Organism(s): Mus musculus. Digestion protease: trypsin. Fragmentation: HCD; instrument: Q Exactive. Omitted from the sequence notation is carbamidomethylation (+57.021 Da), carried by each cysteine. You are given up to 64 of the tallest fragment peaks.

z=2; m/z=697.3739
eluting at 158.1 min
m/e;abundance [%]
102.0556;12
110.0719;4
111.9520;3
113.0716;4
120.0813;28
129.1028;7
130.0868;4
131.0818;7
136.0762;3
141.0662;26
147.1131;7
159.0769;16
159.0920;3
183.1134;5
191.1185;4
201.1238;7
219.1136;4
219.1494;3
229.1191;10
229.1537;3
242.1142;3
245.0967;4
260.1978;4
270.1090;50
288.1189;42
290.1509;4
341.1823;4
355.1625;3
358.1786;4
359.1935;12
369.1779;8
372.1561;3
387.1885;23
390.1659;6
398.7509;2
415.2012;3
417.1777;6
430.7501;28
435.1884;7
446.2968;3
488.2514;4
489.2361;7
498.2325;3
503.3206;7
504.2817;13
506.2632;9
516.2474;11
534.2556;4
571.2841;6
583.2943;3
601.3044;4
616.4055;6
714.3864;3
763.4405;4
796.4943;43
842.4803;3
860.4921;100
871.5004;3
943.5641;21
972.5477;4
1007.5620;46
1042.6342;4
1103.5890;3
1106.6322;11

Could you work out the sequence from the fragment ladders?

Neutral precursor mass: 1392.733 Da, from m/z 697.3739 at charge 2+.

y ladder (C-terminus first), start = water + proton (19.018):
y1 147.1131: +128.0953 = K
y2 260.1978: +113.0847 = L/I
y ion 446.2968: +186.0990 = tentatively W, or S + V, order unknown
y ion 503.3206: +57.0238 = G
y ion 616.4055: +113.0849 = L/I
y ion 763.4405: +147.0350 = M(+15.99)
y ion 860.4921: +97.0516 = P
y ion 1007.5620: +147.0699 = F
y ion 1106.6322: +99.0702 = V
Subtracting the last y ion from MH+: 287.11 = tentatively T + W, order unknown

The b ladder begins at 1.007 (a proton) and is read from the N-terminus:
b2 159.0769: +158.0696 = tentatively A + S, or G + T, order unknown
b3 288.1189: +129.0420 = E
b4 387.1885: +99.0696 = V
b5 534.2556: +147.0671 = F

Putting the steps together: <gap 158.0696>EVFPM[+15.9949]LG<gap 186.0990>LK. This is not a full sequence. Each L may be isoleucine.

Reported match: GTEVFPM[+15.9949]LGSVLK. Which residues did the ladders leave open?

158.0696 = GT (calculated 158.069)
186.0990 = SV (calculated 186.100)
Total: 1392.732 Da calculated, 1392.733 Da from the precursor.

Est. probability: 99%
Fragment ions: 102.0556 = immonium E, 120.0813 = immonium F, 129.1028 = y1-H2O, 130.0868 = y1-NH3, 131.0818 = a2, 141.0662 = b2-H2O, 147.1131 = y1, 159.0769 = b2, 201.1238 = internal EV-CO, 229.1191 = internal EV, 245.0967 = internal PM[+15.9949], 260.1978 = y2, 270.1090 = b3-H2O, 288.1189 = b3, 358.1786 = internal PM[+15.9949]L, 359.1935 = a4, 369.1779 = b4-H2O, 387.1885 = b4, 398.7509 = y8-CH4SO++, 415.2012 = internal PM[+15.9949]LG, 430.7501 = y8++, 446.2968 = y4, 503.3206 = y5, 504.2817 = y9++, 506.2632 = a5, 516.2474 = b5-H2O, 534.2556 = b5, 601.3044 = internal PM[+15.9949]LGSV, 616.4055 = y6, 763.4405 = y7, 796.4943 = y8-CH4SO, 842.4803 = y8-H2O, 860.4921 = y8, 943.5641 = y9-CH4SO, 1007.5620 = y9, 1042.6342 = y10-CH4SO, 1106.6322 = y10